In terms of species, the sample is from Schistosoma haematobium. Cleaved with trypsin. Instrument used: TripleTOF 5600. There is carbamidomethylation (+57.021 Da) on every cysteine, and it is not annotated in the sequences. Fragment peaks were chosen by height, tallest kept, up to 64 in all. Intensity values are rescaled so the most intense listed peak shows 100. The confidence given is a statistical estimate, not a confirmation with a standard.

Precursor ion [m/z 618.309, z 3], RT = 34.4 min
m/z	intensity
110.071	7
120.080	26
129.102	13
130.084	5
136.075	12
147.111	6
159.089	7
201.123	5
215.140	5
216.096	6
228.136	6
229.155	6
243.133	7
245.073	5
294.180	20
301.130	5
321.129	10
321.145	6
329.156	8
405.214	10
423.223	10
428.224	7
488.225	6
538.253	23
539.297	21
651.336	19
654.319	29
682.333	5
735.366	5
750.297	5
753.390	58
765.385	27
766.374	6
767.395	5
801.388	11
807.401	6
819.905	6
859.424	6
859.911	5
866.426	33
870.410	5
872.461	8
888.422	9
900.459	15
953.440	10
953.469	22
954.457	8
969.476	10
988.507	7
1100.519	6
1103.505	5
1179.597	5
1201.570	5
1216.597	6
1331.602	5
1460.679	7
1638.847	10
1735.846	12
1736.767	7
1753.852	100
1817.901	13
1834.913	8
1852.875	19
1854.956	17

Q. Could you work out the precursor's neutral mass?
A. Neutral mass = 3 × (m/z − 1.00728) = 1851.905 Da.

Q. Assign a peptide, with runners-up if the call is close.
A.
  VDGRPIDFSTNLDEFK (confident, 99%)

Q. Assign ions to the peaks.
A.
* 120.080 = immonium F
* 129.102 = y1-18
* 130.084 = y1-17
* 147.111 = y1
* 216.096 = int TN
* 228.136 = int NL
* 294.180 = y2
* 329.156 = int DGR
* 405.214 = y3-18
* 423.223 = y3
* 428.224 = b4
* 538.253 = y4
* 651.336 = y5
* 735.366 = b7-18
* 753.390 = b7
* 765.385 = y6
* 819.905 = y14^2
* 866.426 = y7
* 872.461 = a8
* 900.459 = b8
* 953.469 = y8
* 969.476 = b9-18
* 1100.519 = y9
* 1735.846 = y15-18
* 1753.852 = y15

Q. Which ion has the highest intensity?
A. The identity of the m/z 1753.852 peak is y15: the last 15 residues (DGRPIDFSTNLDEFK), charge 1+.

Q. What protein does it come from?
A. Alpha-galactosidase (MS3_10345, A0A095B3P1), residues 334 to 349 (other genes whose proteins hold it: 1).